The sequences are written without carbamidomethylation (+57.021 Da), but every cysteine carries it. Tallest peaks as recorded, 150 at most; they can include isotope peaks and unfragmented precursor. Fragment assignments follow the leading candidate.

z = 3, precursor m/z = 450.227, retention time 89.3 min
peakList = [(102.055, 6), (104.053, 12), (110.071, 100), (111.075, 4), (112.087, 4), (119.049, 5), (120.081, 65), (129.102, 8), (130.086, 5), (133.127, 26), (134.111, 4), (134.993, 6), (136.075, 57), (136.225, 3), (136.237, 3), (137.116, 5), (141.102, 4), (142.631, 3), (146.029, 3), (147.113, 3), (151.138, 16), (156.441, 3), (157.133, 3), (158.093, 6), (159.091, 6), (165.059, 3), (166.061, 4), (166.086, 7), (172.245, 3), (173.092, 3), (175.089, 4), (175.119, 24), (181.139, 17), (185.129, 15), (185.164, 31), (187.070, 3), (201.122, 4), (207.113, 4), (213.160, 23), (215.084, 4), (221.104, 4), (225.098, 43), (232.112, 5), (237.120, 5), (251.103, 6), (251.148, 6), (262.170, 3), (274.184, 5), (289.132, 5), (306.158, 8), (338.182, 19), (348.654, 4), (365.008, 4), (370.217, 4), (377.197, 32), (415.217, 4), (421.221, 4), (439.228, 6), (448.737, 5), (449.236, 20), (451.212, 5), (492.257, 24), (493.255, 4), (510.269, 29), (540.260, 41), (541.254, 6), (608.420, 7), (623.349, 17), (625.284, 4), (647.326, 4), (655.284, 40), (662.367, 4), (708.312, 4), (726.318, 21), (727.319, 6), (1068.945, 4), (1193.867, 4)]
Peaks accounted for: y1 +R 175.119 | y2 +M 306.158 | y3 +A 377.197 | y4 +Y 540.260 | y5 +D 655.284 | y6 +A 726.318 | b2 +SH 225.098 | b3 +I 338.182 | b4 +T 439.228 | b5 +A 510.269 | b6 +L 623.349 | y1-NH3 158.093 | y2-NH3 289.132 | y6-H2O 708.312 | b4-H2O 421.221 | b5-H2O 492.257 | internal AL-CO 157.133 | internal TA 173.092 | internal AL 185.129 | internal AD 187.070 | internal HI 251.148 | M immonium 104.053 | H immonium 110.071 | R-NH3 immonium 112.087 | Y immonium 136.075 | H immonium isotope 111.075 | y6 isotope 727.319
Possible peptides:
1. SHITALADYAMR - confident, 99%
Elemental formula: C58H93N17O18S
Theoretical neutral mass: 1347.6605 Da
Bonds covered: 10 of 11
From protein: Adenylate cyclase type 6 (ADCY6, O43306)

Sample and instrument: Species: Homo sapiens. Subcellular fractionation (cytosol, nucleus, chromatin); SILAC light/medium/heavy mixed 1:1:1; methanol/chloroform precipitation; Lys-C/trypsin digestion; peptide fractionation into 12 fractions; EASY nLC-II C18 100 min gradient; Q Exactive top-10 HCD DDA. Sample details: material: cultured cells; method: SILAC triplex (light, medium, heavy), Q Exactive HCD DDA; mixed cell types: embryonic stem cells, embryonic stem cell-derived MSC, bone marrow-derived MSC; extract: chromatin-bound protein fraction; fraction: 7. Protease used: trypsin. The method of fragmentation was HCD.